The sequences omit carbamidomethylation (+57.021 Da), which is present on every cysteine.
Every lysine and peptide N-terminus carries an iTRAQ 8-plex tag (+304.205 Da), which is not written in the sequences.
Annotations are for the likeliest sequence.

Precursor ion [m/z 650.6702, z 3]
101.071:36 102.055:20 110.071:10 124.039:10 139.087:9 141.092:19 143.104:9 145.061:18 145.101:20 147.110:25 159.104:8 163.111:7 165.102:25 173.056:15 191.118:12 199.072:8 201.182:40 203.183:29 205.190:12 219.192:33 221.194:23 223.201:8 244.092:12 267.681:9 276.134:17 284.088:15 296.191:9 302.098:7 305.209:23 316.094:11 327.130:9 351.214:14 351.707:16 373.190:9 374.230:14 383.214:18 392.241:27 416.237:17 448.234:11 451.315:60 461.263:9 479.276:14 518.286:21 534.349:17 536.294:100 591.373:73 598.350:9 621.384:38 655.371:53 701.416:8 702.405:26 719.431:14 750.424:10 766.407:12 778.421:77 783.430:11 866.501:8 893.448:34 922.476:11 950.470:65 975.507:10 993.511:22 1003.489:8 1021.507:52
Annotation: {"y1 +K": 451.32, "y2 +M(ox)": 598.35, "y3 +G": 655.37, "y4 +Q": 783.43, "b1 +S": 392.24, "b2 +S": 479.28, "b3 +G": 536.29, "b5 +IE": 778.42, "y2-64": 534.35, "y3-64": 591.37, "y4-64": 719.43, "y4-17": 766.41, "y5-64": 866.50, "b2-18": 461.26, "b3-18": 518.29, "b8-17": 1003.49, "a5": 750.42, "precursor(2+)": 975.51, "int GAF": 276.13, "immonium Q": 101.07, "immonium E": 102.06, "tag ion": 305.21}
Proposed sequence: SSGIENGAFQGM(ox)K (confidence 90%)
Mods: oxidation on M12
Molecular formula: C69[13C]14H136N22[15N]2O27S
Precursor mass error: -12.8 ppm
Matched intensity: 45%
Backbone bonds with an ion: 8 of 12
Measured neutral mass: 1948.989 Da

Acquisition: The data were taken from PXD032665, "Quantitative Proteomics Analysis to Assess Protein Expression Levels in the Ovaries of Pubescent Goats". Sample: Capra hircus. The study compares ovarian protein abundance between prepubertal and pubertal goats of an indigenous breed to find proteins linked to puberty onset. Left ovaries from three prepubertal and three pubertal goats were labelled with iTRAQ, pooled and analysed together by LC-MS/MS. Protease for the digest: trypsin. Run on Q Exactive HF.